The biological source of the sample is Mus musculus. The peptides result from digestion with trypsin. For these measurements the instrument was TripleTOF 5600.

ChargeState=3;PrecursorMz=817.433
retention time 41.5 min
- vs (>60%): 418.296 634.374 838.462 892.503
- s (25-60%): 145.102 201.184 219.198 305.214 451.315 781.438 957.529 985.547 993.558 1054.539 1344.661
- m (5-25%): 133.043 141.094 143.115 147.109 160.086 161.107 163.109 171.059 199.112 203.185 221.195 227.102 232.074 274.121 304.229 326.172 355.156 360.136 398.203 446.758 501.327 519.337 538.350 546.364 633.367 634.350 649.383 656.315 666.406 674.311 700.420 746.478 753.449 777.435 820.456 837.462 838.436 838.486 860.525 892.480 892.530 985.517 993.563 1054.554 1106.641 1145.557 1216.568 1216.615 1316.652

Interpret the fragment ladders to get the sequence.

The precursor ion (m/z 817.433, charge 3+) has a neutral mass of 2449.277 Da.

y ladder as read from the C-terminus, with water plus a proton (19.018) as the base:
y1 451.315: +432.297 = K(+304.21)
y2 538.350: +87.035 = S
y3 666.406: +128.056 = Q
y5 892.503: +226.097 = a gap, perhaps E + P
y6 993.558: +101.055 = T
y7 1106.641: +113.083 = L/I
How far from the last y ion to MH+? 1343.64 = unidentified residues

b series | from N-terminus | start H+ (1.007):
b1 418.296: +417.289 = L/I with the terminal +304.21
b2 519.337: +101.041 = T
b3 634.374: +115.037 = D
b4 781.438: +147.064 = F
b5 838.462: +57.024 = G
b6 985.517: +147.055 = F
b7 1145.557: +160.040 = C(+57.02)
b9 1344.661: +199.104 = a gap, perhaps A + Q

Sequence with mass gaps: [iTRAQ8plex]-LTDFGFC[Carbamidomethyl](199.104 Da)LT(226.097 Da)QSK[iTRAQ8plex]. Any L could be I.

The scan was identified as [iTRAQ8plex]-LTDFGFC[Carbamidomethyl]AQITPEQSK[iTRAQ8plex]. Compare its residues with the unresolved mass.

AQ weighs 199.096, for the gap of 199.104.
PE weighs 226.095, for the gap of 226.097.
Its calculated mass is 2449.277 Da, and the precursor gives 2449.277.

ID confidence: 99%
Annotated peaks: 133.043 (immonium C(cam)), 227.102 (internal PE), 232.074 (internal C[Carbamidomethyl]A), 305.214 (intact tag), 360.136 (internal C[Carbamidomethyl]AQ), 418.296 (b1), 446.758 (y5^2), 451.315 (y1), 501.327 (b2-H2O), 519.337 (b2), 538.350 (y2), 634.374 (b3), 649.383 (y3-NH3), 666.406 (y3), 753.449 (a4), 777.435 (y4-H2O), 781.438 (b4), 820.456 (b5-H2O), 838.462 (b5), 892.503 (y5), 957.529 (a6), 985.517 (b6), 993.558 (y6), 1106.641 (y7), 1145.557 (b7), 1216.615 (b8), 1316.652 (a9), 1344.661 (b9)